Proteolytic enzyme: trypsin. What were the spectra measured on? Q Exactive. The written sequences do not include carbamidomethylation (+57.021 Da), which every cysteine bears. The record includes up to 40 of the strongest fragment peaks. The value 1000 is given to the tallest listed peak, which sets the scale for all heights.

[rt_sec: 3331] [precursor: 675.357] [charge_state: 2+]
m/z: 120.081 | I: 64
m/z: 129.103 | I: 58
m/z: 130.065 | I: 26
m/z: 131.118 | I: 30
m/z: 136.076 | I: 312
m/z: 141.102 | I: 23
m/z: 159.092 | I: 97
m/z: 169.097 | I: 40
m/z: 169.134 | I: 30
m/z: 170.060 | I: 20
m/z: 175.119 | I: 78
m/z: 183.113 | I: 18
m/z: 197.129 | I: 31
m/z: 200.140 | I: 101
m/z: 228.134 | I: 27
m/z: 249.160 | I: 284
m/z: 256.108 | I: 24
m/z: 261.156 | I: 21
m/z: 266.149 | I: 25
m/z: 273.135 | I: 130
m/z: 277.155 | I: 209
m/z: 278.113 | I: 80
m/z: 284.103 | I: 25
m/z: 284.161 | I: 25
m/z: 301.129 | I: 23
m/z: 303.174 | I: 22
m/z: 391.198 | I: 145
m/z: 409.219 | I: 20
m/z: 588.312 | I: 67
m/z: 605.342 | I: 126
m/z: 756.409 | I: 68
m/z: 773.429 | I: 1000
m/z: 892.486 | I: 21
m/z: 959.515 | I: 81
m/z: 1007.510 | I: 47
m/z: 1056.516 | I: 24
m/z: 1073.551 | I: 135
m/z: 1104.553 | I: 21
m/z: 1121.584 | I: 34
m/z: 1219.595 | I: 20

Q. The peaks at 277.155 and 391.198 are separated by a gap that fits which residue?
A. Measured gap 114.043 versus residue mass 114.043: a match to asparagine (N).

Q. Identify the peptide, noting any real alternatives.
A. IYNWPAPVSFR, almost certain, 99%

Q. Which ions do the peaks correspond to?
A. 120.081 [Imm-F] | 136.076 [Imm-Y] | 141.102 [internal PA-CO] | 159.092 [Imm-W] | 169.097 [internal PA] | 169.134 [internal PV-CO] | 175.119 [y1] | 197.129 [internal PV] | 249.160 [a2] | 266.149 [internal PAP] | 273.135 [internal NW-CO] | 277.155 [b2] | 278.113 [internal YN] | 284.161 [internal PVS] | 301.129 [internal NW] | 303.174 [y5 2+] | 391.198 [b3] | 409.219 [y3] | 588.312 [y5-NH3] | 605.342 [y5] | 756.409 [y7-NH3] | 773.429 [y7] | 959.515 [y8] | 1073.551 [y9] | 1219.595 [y10-NH3]

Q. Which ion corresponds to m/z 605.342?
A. The identity of the m/z 605.342 peak is y5: the last 5 residues (PVSFR), charge 1+.

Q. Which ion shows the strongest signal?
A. The ion observed at m/z 773.429 is y7. It represents the last 7 residues (PAPVSFR), charge 1+.

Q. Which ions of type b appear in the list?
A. b2 and b3.